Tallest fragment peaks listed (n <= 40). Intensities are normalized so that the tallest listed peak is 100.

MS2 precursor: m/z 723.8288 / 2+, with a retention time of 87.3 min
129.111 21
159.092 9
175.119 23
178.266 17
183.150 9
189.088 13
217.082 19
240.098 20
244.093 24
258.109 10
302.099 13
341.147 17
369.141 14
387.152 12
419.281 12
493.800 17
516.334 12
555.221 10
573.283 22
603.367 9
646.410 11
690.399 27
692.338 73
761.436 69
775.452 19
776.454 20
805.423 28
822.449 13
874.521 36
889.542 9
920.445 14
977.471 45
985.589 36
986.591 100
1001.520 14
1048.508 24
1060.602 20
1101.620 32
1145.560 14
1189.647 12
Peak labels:
692.338,y6
977.471,y9
805.423,y7
244.093,int AGD
1048.508,y10
175.119,y1
573.283,y11++
341.147,int DPAG
1145.560,y11
920.445,y8
302.099,b3
258.109,int GAQ[+0.9840]
Best candidate: ADDPAGDLPYGAQ[+0.9840]R
Est. probability: 90%
Modified residues: deamidation on Q13
Elemental formula: C61H91N17O24
Calculated mass: 1445.6423 Da
Precursor mass error: +0.5 ppm
Bonds covered: 7 of 13

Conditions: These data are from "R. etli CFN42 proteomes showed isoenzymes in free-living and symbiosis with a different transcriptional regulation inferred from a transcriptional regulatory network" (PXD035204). In terms of species, the sample is from Rhizobium etli CFN 42. Proteins were proteolysed with trypsin. Fragment spectra were generated by HCD and measured on LTQ.